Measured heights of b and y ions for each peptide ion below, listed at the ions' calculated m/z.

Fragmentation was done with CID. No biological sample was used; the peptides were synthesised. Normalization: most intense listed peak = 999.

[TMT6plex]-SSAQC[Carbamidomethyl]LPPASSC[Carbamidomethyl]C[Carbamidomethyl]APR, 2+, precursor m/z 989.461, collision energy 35
- 404.234, Intensität 20 "b2"
- 475.271, Intensität 30 "b3"
- 503.239, Intensität 10 "y4"
- 603.330, Intensität 70 "b4"
- 663.270, Intensität 10 "y5"
- 750.302, Intensität 30 "y6"
- 763.361, Intensität 310 "b5"
- 831.363, Intensität 20 "y15^2"
- 837.334, Intensität 60 "y7"
- 876.445, Intensität 519 "b6"
- 908.371, Intensität 20 "y8"
- 973.497, Intensität 30 "b7"
- 1005.424, Intensität 80 "y9"
- 1102.477, Intensität 999 "y10"
- 1141.587, Intensität 40 "b9"
- 1215.561, Intensität 100 "y11"
- 1228.619, Intensität 20 "b10"
- 1375.592, Intensität 80 "y12"
- 1503.650, Intensität 40 "y13"
- 1574.687, Intensität 20 "y14"
- 1635.713, Intensität 10 "b13"
- 1661.719, Intensität 30 "y15"
- 1706.750, Intensität 30 "b14"

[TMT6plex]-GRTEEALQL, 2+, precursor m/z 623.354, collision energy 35
- 260.160, Intensität 20 "y2"
- 337.195, Intensität 60 "b4^2"
- 401.716, Intensität 160 "b5^2"
- 437.235, Intensität 120 "b6^2"
- 480.261, Intensität 120 "y8^2"
- 493.777, Intensität 120 "b7^2"
- 544.340, Intensität 140 "b3"
- 557.806, Intensität 999 "b8^2"
- 673.383, Intensität 30 "b4"
- 802.426, Intensität 40 "b5"
- 803.415, Intensität 20 "y7"
- 873.463, Intensität 60 "b6"
- 959.516, Intensität 30 "y8"
- 986.547, Intensität 170 "b7"
- 1114.605, Intensität 10 "b8"

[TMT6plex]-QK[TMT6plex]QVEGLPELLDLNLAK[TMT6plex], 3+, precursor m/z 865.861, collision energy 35
- 376.276, Intensität 379 "y1"
- 447.313, Intensität 207 "y2"
- 471.810, Intensität 69 "b4^2"
- 536.332, Intensität 172 "b5^2"
- 560.397, Intensität 138 "y3"
- 564.843, Intensität 207 "b6^2"
- 621.385, Intensität 379 "b7^2"
- 629.384, Intensität 69 "y9^2"
- 669.911, Intensität 69 "b8^2"
- 674.440, Intensität 241 "y4"
- 677.911, Intensität 138 "y10^2"
- 715.487, Intensität 69 "b2"
- 734.453, Intensität 448 "y11^2"
- 762.964, Intensität 34 "y12^2"
- 787.524, Intensität 207 "y5"
- 790.974, Intensität 413 "b10^2"
- 827.485, Intensität 69 "y13^2"
- 843.545, Intensität 551 "b3"
- 847.516, Intensität 999 "b11^2"
- 902.551, Intensität 172 "y6"
- 905.030, Intensität 482 "b12^2"
- 961.572, Intensität 241 "b13^2"
- 1015.635, Intensität 138 "y7"
- 1018.593, Intensität 276 "b14^2"
- 1071.656, Intensität 69 "b5"
- 1075.135, Intensität 241 "b15^2"
- 1110.654, Intensität 138 "b16^2"
- 1119.677, Intensität 34 "y16^2"
- 1128.678, Intensität 69 "b6"
- 1241.762, Intensität 207 "b7"
- 1354.814, Intensität 207 "y10"

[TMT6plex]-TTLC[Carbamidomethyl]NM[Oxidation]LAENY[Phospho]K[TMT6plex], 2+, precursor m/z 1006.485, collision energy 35
- 331.218, Intensität 20 "b1"
- 376.276, Intensität 50 "y1"
- 432.266, Intensität 40 "b2"
- 545.350, Intensität 70 "b3"
- 619.305, Intensität 50 "y2"
- 705.380, Intensität 60 "b4"
- 733.348, Intensität 170 "y3"
- 734.314, Intensität 50 "y9^2"
- 819.423, Intensität 80 "b5"
- 841.380, Intensität 50 "y11^2"
- 862.391, Intensität 10 "y4"
- 933.428, Intensität 180 "y5"
- 966.459, Intensität 999 "b6"
- 1046.512, Intensität 100 "y6"
- 1079.543, Intensität 80 "b7"
- 1150.580, Intensität 70 "b8"
- 1193.547, Intensität 40 "y7"
- 1279.622, Intensität 100 "b9"
- 1307.590, Intensität 40 "y8"
- 1393.665, Intensität 30 "b10"
- 1467.621, Intensität 20 "y9"
- 1580.705, Intensität 30 "y10"
- 1636.695, Intensität 20 "b11"
- 1681.753, Intensität 30 "y11"

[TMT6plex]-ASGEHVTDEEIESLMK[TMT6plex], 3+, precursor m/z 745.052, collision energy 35
- 301.207, Intensität 16 "b1"
- 356.185, Intensität 48 "b5^2"
- 376.276, Intensität 380 "y1"
- 405.719, Intensität 48 "b6^2"
- 456.243, Intensität 79 "b7^2"
- 507.316, Intensität 999 "y2"
- 513.756, Intensität 143 "b8^2"
- 539.804, Intensität 32 "y7^2"
- 574.303, Intensität 63 "b4"
- 578.278, Intensität 159 "b9^2"
- 604.326, Intensität 16 "y8^2"
- 620.400, Intensität 222 "y3"
- 642.799, Intensität 698 "b10^2"
- 661.839, Intensität 32 "y9^2"
- 699.341, Intensität 460 "b11^2"
- 707.432, Intensität 365 "y4"
- 711.362, Intensität 79 "b5"
- 712.363, Intensität 349 "y10^2"
- 763.862, Intensität 682 "b12^2"
- 807.378, Intensität 587 "b13^2"
- 810.431, Intensität 79 "b6"
- 830.427, Intensität 32 "y12^2"
- 836.475, Intensität 333 "y5"
- 863.920, Intensität 349 "b14^2"
- 911.478, Intensität 16 "b7"
- 923.459, Intensität 32 "y14^2"
- 929.441, Intensität 428 "b15^2"
- 949.559, Intensität 111 "y6"
- 966.975, Intensität 32 "y15^2"
- 1026.505, Intensität 32 "b8"
- 1078.602, Intensität 32 "y7"
- 1207.644, Intensität 16 "y8"
- 1284.591, Intensität 16 "b10"
- 1423.719, Intensität 16 "y10"

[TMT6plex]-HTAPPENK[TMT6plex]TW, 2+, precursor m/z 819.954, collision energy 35
- 367.229, Intensität 130 "b1"
- 468.277, Intensität 160 "b2"
- 539.314, Intensität 390 "b3"
- 550.801, Intensität 40 "y7^2"
- 636.367, Intensität 20 "b4"
- 663.403, Intensität 30 "y3"
- 667.385, Intensität 100 "b8^2"
- 717.909, Intensität 160 "b9^2"
- 733.419, Intensität 20 "b5"
- 777.446, Intensität 100 "y4"
- 862.462, Intensität 50 "b6"
- 906.488, Intensität 20 "y5"
- 976.505, Intensität 20 "b7"
- 1003.541, Intensität 80 "y6"
- 1100.594, Intensität 999 "y7"
- 1171.631, Intensität 230 "y8"
- 1272.679, Intensität 200 "y9"

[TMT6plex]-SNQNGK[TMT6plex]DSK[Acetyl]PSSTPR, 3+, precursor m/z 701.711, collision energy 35
- 230.629, Intensität 70 "y4^2"
- 272.172, Intensität 30 "y2"
- 274.145, Intensität 10 "y5^2"
- 317.202, Intensität 30 "b1"
- 373.219, Intensität 30 "y3"
- 431.245, Intensität 30 "b2"
- 460.251, Intensität 10 "y4"
- 508.754, Intensität 20 "y9^2"
- 544.317, Intensität 120 "b6^2"
- 547.283, Intensität 20 "y5"
- 559.304, Intensität 40 "b3"
- 601.830, Intensität 999 "b7^2"
- 644.336, Intensität 290 "y6"
- 645.346, Intensität 160 "b8^2"
- 673.347, Intensität 90 "b4"
- 687.383, Intensität 539 "y10^2"
- 715.894, Intensität 100 "y11^2"
- 730.368, Intensität 350 "b5"
- 772.915, Intensität 70 "y12^2"
- 778.925, Intensität 20 "b10^2"
- 814.442, Intensität 50 "y7"
- 822.441, Intensität 60 "b11^2"
- 836.944, Intensität 30 "y13^2"
- 865.957, Intensität 60 "b12^2"
- 893.966, Intensität 50 "y14^2"
- 901.474, Intensität 440 "y8"
- 916.481, Intensität 90 "b13^2"
- 965.008, Intensität 170 "b14^2"
- 1016.501, Intensität 40 "y9"
- 1202.653, Intensität 10 "b7"

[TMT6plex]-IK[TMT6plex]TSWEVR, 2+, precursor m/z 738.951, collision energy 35
- 274.187, Intensität 500 "y2"
- 343.254, Intensität 60 "b1"
- 403.230, Intensität 20 "y3"
- 444.800, Intensität 40 "b4^2"
- 537.839, Intensität 40 "b5^2"
- 567.827, Intensität 50 "y7^2"
- 589.309, Intensität 40 "y4"
- 602.361, Intensität 490 "b6^2"
- 651.895, Intensität 300 "b7^2"
- 676.341, Intensität 60 "y5"
- 700.512, Intensität 160 "b2"
- 777.389, Intensität 90 "y6"
- 801.560, Intensität 40 "b3"
- 888.592, Intensität 50 "b4"
- 1074.671, Intensität 90 "b5"
- 1134.647, Intensität 150 "y7"
- 1203.714, Intensität 999 "b6"
- 1302.782, Intensität 270 "b7"

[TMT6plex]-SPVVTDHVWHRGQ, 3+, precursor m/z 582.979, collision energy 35
- 317.202, Intensität 40 "b1"
- 342.172, Intensität 10 "y5^2"
- 360.199, Intensität 80 "y3"
- 391.706, Intensität 50 "y6^2"
- 460.236, Intensität 480 "y7^2"
- 483.266, Intensität 729 "b7^2"
- 497.258, Intensität 340 "y4"
- 513.323, Intensität 140 "b3"
- 517.749, Intensität 50 "y8^2"
- 532.801, Intensität 450 "b8^2"
- 568.273, Intensität 380 "y9^2"
- 612.392, Intensität 150 "b4"
- 617.807, Intensität 20 "y10^2"
- 625.840, Intensität 100 "b9^2"
- 667.342, Intensität 40 "y11^2"
- 683.337, Intensität 999 "y5"
- 694.370, Intensität 90 "b10^2"
- 713.440, Intensität 70 "b5"
- 715.868, Intensität 50 "y12^2"
- 772.420, Intensität 10 "b11^2"
- 782.406, Intensität 270 "y6"
- 800.931, Intensität 80 "b12^2"
- 828.466, Intensität 679 "b6"
- 919.465, Intensität 30 "y7"
- 965.525, Intensität 40 "b7"
- 1034.491, Intensität 10 "y8"
- 1064.594, Intensität 10 "b8"

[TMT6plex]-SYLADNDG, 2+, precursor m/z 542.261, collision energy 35
- 191.066, Intensität 86 "y2"
- 305.109, Intensität 86 "y3"
- 317.202, Intensität 34 "b1"
- 420.136, Intensität 224 "y4"
- 480.266, Intensität 224 "b2"
- 491.173, Intensität 241 "y5"
- 593.350, Intensität 689 "b3"
- 604.257, Intensität 69 "y6"
- 664.387, Intensität 999 "b4"
- 767.321, Intensität 34 "y7"
- 779.414, Intensität 344 "b5"
- 893.457, Intensität 293 "b6"

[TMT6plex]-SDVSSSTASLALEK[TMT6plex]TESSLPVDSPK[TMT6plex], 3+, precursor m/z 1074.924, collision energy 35
- 376.276, Intensität 140 "y1"
- 432.229, Intensität 100 "b2"
- 473.328, Intensität 110 "y2"
- 531.298, Intensität 40 "b3"
- 560.361, Intensität 440 "y3"
- 618.330, Intensität 30 "b4"
- 675.387, Intensität 50 "y4"
- 705.362, Intensität 20 "b5"
- 774.456, Intensität 20 "y5"
- 792.394, Intensität 20 "b6"
- 871.509, Intensität 300 "y6"
- 873.506, Intensität 90 "y12^2"
- 893.441, Intensität 20 "b7"
- 918.012, Intensität 50 "b14^2"
- 964.478, Intensität 30 "b8"
- 968.536, Intensität 70 "b15^2"
- 984.593, Intensität 40 "y7"
- 994.569, Intensität 10 "y14^2"
- 1030.088, Intensität 20 "y15^2"
- 1033.057, Intensität 210 "b16^2"
- 1051.510, Intensität 30 "b9"
- 1076.573, Intensität 30 "b17^2"
- 1120.089, Intensität 150 "b18^2"
- 1130.146, Intensität 20 "y17^2"
- 1158.657, Intensität 90 "y9"
- 1164.595, Intensität 40 "b10"
- 1165.665, Intensität 30 "y18^2"
- 1176.631, Intensität 370 "b19^2"
- 1216.188, Intensität 30 "y19^2"
- 1225.157, Intensität 20 "b20^2"
- 1235.632, Intensität 50 "b11"
- 1259.704, Intensität 20 "y20^2"
- 1274.692, Intensität 80 "b21^2"
- 1287.699, Intensität 20 "y10"
- 1303.220, Intensität 10 "y21^2"
- 1332.205, Intensität 999 "b22^2"
- 1346.736, Intensität 70 "y22^2"
- 1348.716, Intensität 40 "b12"
- 1375.721, Intensität 90 "b23^2"
- 1388.747, Intensität 50 "y11"
- 1396.271, Intensität 120 "y23^2"
- 1453.784, Intensität 30 "y24^2"
- 1477.758, Intensität 50 "b13"

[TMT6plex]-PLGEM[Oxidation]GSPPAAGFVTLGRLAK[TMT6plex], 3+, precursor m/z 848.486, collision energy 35
- 626.371, Intensität 250 "b4"
- 813.998, Intensität 999 "y14^2"
- 886.604, Intensität 250 "y6"
- 917.460, Intensität 250 "b7"
- 1052.575, Intensität 250 "y19^2"